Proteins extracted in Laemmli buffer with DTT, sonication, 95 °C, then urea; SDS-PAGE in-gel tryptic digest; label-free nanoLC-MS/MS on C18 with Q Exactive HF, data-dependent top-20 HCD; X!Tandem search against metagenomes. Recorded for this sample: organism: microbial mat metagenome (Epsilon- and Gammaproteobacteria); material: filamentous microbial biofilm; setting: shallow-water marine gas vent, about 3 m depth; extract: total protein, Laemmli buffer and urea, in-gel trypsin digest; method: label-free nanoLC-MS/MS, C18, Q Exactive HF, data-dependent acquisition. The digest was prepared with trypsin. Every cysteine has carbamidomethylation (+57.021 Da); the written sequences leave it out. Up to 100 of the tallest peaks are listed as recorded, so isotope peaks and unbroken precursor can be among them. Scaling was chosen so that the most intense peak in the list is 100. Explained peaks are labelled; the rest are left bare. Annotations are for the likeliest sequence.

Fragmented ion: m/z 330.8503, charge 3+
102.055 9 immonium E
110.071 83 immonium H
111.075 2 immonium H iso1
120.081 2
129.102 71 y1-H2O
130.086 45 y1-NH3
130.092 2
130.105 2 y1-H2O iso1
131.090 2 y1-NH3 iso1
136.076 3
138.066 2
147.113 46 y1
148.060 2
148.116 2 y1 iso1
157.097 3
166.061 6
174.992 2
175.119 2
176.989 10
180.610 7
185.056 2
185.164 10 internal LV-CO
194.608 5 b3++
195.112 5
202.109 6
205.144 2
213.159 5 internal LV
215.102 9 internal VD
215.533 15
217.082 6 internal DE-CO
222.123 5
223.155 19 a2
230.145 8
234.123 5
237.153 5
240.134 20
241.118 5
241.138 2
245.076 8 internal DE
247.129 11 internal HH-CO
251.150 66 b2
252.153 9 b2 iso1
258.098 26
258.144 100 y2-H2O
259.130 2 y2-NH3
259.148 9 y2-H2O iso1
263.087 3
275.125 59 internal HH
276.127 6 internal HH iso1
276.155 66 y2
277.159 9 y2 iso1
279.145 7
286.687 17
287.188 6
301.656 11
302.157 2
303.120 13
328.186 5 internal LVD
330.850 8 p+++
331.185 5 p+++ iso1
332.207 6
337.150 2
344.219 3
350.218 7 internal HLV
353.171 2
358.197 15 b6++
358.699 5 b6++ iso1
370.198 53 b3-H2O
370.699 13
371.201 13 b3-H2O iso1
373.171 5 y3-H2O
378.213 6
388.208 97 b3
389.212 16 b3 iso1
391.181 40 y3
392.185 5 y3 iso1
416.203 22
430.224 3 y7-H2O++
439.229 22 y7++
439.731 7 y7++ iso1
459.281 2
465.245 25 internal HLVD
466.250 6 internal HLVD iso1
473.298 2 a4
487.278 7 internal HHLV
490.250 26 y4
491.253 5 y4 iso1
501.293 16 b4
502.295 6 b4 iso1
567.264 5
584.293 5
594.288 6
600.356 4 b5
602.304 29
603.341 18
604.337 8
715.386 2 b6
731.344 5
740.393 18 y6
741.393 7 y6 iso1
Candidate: LHHLVDEK
Confidence: high
Formula: C44H71N13O13
Theoretical neutral mass: 989.5294 Da
Precursor mass error: -0.4 ppm
Explained intensity: 76%
Bonds covered: 7 of 7
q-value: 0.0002
Observed mass: 989.529 Da
Stretches of unproven order: none